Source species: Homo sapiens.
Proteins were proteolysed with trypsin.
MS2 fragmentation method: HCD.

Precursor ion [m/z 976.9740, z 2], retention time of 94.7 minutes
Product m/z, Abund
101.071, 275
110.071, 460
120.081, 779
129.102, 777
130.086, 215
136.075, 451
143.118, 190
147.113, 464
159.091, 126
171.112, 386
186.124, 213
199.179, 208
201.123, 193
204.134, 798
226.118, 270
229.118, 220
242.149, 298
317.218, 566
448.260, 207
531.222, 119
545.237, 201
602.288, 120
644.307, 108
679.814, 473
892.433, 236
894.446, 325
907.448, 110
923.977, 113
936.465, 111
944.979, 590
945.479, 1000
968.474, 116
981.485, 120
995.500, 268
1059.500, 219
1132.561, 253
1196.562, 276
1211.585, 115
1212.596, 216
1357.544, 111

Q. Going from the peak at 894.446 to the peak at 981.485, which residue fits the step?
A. Taking the difference yields 87.039, in agreement with serine (S), residue mass 87.032.

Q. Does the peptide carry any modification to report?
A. Yes, report carbamidomethylation on C4 and oxidation on M12.

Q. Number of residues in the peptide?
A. A total of 17 residues.

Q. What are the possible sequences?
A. VAAC[Carbamidomethyl]ELLHSMVM[Oxidation]FMLGK
Certainty: 95%

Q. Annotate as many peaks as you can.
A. 110.071 imm H, 120.081 imm F, 129.102 y1-H2O, 130.086 y1-NH3, 143.118 a2, 147.113 y1, 171.112 b2, 186.124 y2-H2O, 204.134 y2, 242.149 b3, 317.218 y3, 448.260 y4, 531.222 b5, 644.307 b6, 679.814 b12 2+, 894.446 b8, 944.979 p-CH4SO 2+, 945.479 p-CH4SO 2+ isotope, 981.485 b9, 995.500 y9-CH4SO, 1059.500 y9, 1132.561 y10-CH4SO, 1196.562 y10, 1211.585 b11

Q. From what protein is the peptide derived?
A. DNA-dependent protein kinase catalytic subunit (PRKDC, P78527), residues 928 to 944.

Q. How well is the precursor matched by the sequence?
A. Calculated m/z: 976.9769; error: -2.9 ppm.

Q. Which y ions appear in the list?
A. y1, y2, y3, y4, y9 and y10.